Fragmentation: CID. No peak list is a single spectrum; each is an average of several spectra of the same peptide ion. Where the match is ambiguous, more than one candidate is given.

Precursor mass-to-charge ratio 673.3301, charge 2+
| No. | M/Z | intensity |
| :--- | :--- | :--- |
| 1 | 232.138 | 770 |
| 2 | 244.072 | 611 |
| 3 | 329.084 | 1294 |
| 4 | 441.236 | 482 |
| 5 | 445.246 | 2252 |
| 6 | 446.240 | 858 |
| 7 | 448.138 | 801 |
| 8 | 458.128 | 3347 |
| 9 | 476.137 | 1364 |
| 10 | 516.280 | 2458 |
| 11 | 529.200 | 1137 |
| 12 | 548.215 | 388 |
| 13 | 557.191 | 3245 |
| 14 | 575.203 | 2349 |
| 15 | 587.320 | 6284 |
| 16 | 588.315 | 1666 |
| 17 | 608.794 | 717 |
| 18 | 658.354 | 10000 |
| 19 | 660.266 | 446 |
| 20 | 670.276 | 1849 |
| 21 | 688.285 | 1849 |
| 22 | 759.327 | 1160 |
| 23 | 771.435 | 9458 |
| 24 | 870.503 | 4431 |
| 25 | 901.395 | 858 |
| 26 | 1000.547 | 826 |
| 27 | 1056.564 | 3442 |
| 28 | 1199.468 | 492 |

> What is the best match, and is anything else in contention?
  EC[Carbamidomethyl]GEVLAAAGGVGR (high)

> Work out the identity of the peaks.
[(232.14, "y2"), (329.08, "b3-H2O"), (445.25, "y5"), (448.14, "a4"), (458.13, "b4-H2O"), (476.14, "b4"), (516.28, "y6"), (557.19, "b5-H2O"), (575.20, "b5"), (587.32, "y7"), (588.32, "y7 13C"), (608.79, "y13++"), (658.35, "y8"), (670.28, "b6-H2O"), (688.29, "b6"), (759.33, "b7"), (771.44, "y9"), (870.50, "y10"), (901.40, "b9"), (1056.56, "y12")]

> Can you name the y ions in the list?
y2, y5, y6, y7, y8, y9, y10, y12 and y13.

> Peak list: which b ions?
b4, b5, b6, b7 and b9.

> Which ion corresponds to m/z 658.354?
m/z 658.354 = y8; the last 8 residues (AAAGGVGR), charge 1+.